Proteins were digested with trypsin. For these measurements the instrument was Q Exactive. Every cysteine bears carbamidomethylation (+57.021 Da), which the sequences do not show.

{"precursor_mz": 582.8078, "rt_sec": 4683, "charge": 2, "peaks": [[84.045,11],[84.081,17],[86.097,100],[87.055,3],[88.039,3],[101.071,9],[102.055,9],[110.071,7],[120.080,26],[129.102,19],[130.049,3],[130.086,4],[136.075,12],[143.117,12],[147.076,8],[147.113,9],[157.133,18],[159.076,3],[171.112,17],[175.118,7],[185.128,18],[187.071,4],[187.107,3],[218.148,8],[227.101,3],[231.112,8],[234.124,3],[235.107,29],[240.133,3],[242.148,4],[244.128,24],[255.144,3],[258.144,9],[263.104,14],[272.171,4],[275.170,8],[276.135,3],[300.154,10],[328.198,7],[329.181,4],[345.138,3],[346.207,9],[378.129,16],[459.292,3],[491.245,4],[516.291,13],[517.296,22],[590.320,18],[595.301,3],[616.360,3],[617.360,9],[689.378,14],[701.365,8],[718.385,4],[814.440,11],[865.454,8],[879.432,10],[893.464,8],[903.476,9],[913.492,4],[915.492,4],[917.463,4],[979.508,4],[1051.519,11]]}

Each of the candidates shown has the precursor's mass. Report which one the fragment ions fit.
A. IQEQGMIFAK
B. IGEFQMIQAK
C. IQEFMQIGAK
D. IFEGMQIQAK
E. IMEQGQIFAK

B.

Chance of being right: 99%
Annotation:
147.113 → y1
218.148 → y2
346.207 → y3
459.292 → y4
718.385 → y6
865.454 → y7
1051.519 → y9
171.112 → b2
300.154 → b3
129.102 → y1-H2O
130.086 → y1-NH3
328.198 → y3-H2O
329.181 → y3-NH3
701.365 → y6-NH3
143.117 → a2
84.045 → imm. E-H2O
84.081 → imm. K-NH3
86.097 → imm. L/I
101.071 → imm. Q
102.055 → imm. E
120.080 → imm. F
Probable second peptide in the scan: DFDVVVSEQK [z=2] - b2 263.104, y2 275.170, b3 378.129, y4 491.245, y6 689.378, y8 903.476